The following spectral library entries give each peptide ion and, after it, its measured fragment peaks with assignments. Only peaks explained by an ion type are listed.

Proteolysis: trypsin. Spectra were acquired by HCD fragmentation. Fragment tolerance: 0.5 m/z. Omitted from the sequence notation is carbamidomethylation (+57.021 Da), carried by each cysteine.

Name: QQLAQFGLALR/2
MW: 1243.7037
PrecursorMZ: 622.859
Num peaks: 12
157.2 44 y1-H2O
175.1 50 y1
229.2 64 a2
239.2 89 b2-H2O
257.1 90 b2
529.4 98 y5
614.0 73 precursor-H2O^2
676.7 60 y6
804.7 73 y7
805.6 45 y7 13C
875.7 100 y8
988.8 71 y9
Certainty: 0.99